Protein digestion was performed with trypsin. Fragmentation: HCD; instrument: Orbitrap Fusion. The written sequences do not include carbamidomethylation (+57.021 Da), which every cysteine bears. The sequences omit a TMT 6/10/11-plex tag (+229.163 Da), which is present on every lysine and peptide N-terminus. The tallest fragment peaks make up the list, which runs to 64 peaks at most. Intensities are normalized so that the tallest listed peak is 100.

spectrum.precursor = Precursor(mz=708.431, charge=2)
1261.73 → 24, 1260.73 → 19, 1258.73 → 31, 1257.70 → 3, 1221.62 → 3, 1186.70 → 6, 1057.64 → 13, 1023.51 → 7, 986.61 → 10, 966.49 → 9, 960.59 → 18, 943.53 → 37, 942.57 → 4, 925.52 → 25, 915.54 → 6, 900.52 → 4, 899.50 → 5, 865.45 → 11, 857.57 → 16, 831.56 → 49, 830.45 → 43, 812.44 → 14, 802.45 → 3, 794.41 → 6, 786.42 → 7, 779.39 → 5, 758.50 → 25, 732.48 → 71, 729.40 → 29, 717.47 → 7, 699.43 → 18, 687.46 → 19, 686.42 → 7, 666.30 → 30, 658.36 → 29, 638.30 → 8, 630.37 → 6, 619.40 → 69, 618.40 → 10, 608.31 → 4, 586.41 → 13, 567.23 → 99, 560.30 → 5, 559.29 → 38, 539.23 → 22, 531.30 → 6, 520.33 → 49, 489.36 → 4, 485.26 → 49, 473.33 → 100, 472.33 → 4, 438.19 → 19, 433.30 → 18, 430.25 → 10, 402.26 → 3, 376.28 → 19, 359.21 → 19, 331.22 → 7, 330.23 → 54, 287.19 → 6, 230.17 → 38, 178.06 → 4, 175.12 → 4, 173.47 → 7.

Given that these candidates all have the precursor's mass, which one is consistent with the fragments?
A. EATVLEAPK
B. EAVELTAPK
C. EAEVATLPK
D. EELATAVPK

Choice C, EAEVATLPK. Matched b and y ions per candidate: 9 for A, 9 for B, 15 for C and 5 for D.

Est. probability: 99%
Matched peaks: 230.17 = cleaved tag, 331.22 = a1, 359.21 = b1, 376.28 = y1, 402.26 = a2, 430.25 = b2, 473.33 = y2, 531.30 = a3, 559.29 = b3, 586.41 = y3, 630.37 = a4, 658.36 = b4, 687.46 = y4, 699.43 = precursor-H2O^2, 729.40 = b5, 758.50 = y5, 802.45 = a6, 812.44 = b6-H2O, 830.45 = b6, 857.57 = y6, 915.54 = a7, 925.52 = b7-H2O, 943.53 = b7, 986.61 = y7, 1057.64 = y8